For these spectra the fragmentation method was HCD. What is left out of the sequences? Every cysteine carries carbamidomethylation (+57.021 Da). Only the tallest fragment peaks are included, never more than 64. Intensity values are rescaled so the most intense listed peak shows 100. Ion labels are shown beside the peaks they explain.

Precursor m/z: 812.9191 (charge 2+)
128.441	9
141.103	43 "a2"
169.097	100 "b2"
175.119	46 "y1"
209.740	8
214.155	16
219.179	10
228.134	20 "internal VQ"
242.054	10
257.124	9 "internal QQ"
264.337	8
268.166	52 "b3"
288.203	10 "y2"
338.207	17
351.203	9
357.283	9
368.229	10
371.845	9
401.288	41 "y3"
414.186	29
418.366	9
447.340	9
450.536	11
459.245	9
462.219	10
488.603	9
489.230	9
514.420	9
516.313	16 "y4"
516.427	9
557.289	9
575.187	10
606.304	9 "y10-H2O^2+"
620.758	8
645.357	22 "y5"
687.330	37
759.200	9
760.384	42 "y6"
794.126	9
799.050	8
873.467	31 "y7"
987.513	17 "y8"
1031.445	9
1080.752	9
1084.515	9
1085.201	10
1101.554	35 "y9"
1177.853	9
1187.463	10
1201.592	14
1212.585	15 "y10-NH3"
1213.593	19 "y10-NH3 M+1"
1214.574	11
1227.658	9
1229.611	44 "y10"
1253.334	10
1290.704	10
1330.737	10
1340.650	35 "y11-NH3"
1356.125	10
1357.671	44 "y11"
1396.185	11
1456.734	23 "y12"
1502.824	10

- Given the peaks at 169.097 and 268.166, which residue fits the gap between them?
  The interval measures 99.069 and matches valine (V), residue mass 99.068.

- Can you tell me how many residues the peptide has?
  Length: 14 residues.

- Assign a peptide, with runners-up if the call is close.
  PAVQQNNLDEDLIR
Chance of being right: 99%

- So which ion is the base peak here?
  m/z 169.097 corresponds to b2, i.e. the first 2 residues (PA), charge 1+.

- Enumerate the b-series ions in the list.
  b2 and b3.

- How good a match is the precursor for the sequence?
  Theory gives m/z 812.9181; the error is then +1.2 ppm.